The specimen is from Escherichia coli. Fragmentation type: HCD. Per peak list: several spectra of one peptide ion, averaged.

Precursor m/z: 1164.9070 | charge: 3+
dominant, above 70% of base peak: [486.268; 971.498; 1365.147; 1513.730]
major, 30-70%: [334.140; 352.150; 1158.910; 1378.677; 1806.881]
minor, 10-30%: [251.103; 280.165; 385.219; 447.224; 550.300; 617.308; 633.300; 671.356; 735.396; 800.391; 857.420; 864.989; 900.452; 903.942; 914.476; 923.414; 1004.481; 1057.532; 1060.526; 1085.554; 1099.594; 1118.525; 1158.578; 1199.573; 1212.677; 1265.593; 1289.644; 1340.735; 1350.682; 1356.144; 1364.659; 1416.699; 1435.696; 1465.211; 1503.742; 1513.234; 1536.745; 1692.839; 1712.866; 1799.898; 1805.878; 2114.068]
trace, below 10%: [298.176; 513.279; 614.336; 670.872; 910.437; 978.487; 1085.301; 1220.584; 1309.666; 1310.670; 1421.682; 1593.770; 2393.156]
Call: NRELSAEGFN[Deamidated]FIGTGVSGGEEGALKGPSIMPGGQK (99%)
Formula: C150H238N42O52S | Monoisotopic mass: 3491.6991 Da | Backbone bonds with an ion: 15 of 34 | Protein's organism: Escherichia coli
Ion assignments:
y5 486.268
y6 +M 617.308
y9 +PSI 914.476
y10 +G 971.498
y11 +K 1099.594
y11(2+) 550.300
y12 +L 1212.677
y14 +GA 1340.735
y14(2+) 670.872
y15(2+) +E 735.396
y18 +GGE 1712.866
y19 +S 1799.898
y19(2+) 900.452
y23 2114.068
y23(2+) 1057.532
b4 513.279
b7 +SAE 800.391
b8 +G 857.420
b9 +F 1004.481
b18-H2O(2+) 910.437
precursor-H2O(3+) 1158.910
internal-PSI-H2O 280.165
internal-PSI 298.176
internal-EGF 334.140